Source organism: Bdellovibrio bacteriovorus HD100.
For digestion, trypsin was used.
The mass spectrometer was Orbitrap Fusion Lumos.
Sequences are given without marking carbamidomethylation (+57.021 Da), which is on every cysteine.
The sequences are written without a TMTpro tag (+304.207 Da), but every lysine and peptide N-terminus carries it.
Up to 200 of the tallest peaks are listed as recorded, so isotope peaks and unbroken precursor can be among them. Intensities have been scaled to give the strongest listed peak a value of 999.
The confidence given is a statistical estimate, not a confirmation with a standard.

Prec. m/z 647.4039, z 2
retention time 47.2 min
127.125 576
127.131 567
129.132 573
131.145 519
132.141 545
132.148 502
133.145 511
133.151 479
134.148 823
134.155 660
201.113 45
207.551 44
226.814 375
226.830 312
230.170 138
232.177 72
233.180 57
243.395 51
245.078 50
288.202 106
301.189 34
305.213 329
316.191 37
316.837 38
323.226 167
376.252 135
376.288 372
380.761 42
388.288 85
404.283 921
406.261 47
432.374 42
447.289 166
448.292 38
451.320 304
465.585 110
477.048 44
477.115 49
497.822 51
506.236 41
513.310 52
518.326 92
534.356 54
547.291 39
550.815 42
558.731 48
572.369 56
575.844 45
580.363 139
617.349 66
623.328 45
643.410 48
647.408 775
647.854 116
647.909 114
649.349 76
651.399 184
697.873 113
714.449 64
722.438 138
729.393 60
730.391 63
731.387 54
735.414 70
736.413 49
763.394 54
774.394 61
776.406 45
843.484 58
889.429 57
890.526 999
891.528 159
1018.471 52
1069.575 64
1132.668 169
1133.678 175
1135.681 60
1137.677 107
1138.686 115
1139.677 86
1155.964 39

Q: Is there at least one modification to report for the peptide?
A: Nope.

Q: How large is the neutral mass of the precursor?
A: Subtract 1.00728 from the m/z and multiply the result by 2: 1292.793 Da.

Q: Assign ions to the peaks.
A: 451.320: y1 +K | 580.363: y2 +E | 651.399: y3 +A | 722.438: y4 +A | 890.526: y6 +PA | 404.283: b1 +V | 572.369: b3 +PA | 643.410: b4 +A | 714.449: b5 +A | 843.484: b6 +E | 376.288: a1 | 647.408: precursor(2+) | 305.213: whole tag | 127.125: tag reporter | 127.131: tag reporter | 129.132: tag reporter | 131.145: tag reporter | 132.141: tag reporter | 132.148: tag reporter | 133.145: tag reporter | 133.151: tag reporter | 134.148: tag reporter | 134.155: tag reporter | 647.909: precursor(2+) M+1 | 891.528: y6 M+1

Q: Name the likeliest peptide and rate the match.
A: {"VPAAAEK": 0.98}